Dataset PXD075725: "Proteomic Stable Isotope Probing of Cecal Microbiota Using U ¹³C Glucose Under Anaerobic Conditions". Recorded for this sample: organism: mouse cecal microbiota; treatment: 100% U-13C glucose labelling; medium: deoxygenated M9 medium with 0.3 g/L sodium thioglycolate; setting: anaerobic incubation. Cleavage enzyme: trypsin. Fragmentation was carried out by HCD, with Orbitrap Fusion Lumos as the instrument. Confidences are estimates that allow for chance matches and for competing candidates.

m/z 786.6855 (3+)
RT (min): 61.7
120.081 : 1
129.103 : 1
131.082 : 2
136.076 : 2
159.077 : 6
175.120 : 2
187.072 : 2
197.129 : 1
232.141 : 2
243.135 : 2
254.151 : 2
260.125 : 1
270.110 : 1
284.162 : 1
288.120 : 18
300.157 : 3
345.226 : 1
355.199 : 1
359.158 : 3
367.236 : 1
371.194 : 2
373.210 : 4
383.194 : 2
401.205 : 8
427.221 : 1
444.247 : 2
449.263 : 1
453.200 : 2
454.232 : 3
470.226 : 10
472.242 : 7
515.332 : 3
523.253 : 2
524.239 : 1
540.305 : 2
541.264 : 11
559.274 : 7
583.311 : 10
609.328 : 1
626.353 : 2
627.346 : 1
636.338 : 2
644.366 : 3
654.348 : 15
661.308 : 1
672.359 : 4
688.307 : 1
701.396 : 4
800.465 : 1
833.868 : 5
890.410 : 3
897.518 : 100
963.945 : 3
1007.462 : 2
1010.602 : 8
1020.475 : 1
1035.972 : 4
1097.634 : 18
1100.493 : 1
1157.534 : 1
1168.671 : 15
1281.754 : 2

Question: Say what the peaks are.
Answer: 175.120: y1 | 1020.475: y8 | 1157.534: y9 | 688.307: y11(2+) | 833.868: y13(2+) | 890.410: y14(2+) | 963.945: y15(2+) | 1007.462: y16(2+) | 1035.972: y17(2+) | 1100.493: y18(2+) | 159.077: b2 | 288.120: b3 | 270.110: b3-H2O | 131.082: a2 | 260.125: a3 | 120.081: imm. F | 136.076: imm. Y

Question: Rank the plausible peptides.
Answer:
#1 TGEGSFIYQSMHNAC[+57.0215]LNLC[+57.0215]R	99%

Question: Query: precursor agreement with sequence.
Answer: The m/z calculates to 786.6856, so the error is -0.2 ppm.

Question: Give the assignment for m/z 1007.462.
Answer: The peak at m/z 1007.462 is assigned to y16(2+), which represents the last 16 residues (SFIYQSMHNACLNLCR), charge 2+.

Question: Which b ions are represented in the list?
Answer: b2 and b3.

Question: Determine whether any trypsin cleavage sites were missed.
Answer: No missed cleavages.